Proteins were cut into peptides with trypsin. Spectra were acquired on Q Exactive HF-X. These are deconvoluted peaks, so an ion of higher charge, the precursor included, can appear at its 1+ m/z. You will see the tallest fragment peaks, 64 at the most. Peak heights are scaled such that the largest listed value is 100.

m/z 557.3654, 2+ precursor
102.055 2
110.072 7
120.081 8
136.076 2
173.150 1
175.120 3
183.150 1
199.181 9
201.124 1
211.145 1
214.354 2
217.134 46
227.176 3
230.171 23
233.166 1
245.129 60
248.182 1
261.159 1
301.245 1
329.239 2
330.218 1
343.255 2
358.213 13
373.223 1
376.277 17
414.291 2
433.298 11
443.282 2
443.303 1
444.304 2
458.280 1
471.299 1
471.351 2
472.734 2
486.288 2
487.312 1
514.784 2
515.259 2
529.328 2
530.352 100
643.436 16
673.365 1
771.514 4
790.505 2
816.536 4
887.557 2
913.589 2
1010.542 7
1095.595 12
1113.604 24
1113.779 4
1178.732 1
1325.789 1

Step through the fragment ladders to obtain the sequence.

With m/z 557.3654 and charge 2+, the precursor has a neutral mass of 1112.716 Da.

y series read C-terminus first; origin at water plus a proton (19.018):
y1 376.277: +357.259 = K(+229.16)
y2 433.298: +57.021 = G
y3 530.352: +97.054 = P
y4 643.436: +113.084 = L/I
y5 790.505: +147.069 = F
y6 887.557: +97.052 = P
Gap between the last y ion and the whole peptide (MH+): 226.17 = perhaps L/I + L/I

b ladder, starting at 1.007 for a proton, read from the N-terminus:
b2 227.176: +226.169 = perhaps L/I + L/I
b4 471.299: +244.123 = a mass that would fit F + P, or L/I + M

Combined: (226.169 Da)PFLPGK[TMT6plex]. These steps give only the mass of each gap. L is written for L/I.

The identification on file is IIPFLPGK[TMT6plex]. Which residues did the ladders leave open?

II weighs 226.168, for the gap of 226.169.
Total: 1112.716 Da calculated, 1112.716 Da from the precursor.

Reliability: 0.99
Annotated peaks: 530.352 = y(3) | 245.129 = internal-PF | 217.134 = internal-PF-CO | 230.171 = tag ion | 376.277 = y(1) | 643.436 = y(4) | 358.213 = internal-IPF | 433.298 = y(2) | 199.181 = a(2) | 120.081 = immonium F | 227.176 = b(2) | 887.557 = y(6) | 790.505 = y(5) | 233.166 = internal-FL-CO | 471.299 = b(4) | 211.145 = internal-IP | 183.150 = internal-IP-CO | 261.159 = internal-FL | 443.303 = a(4)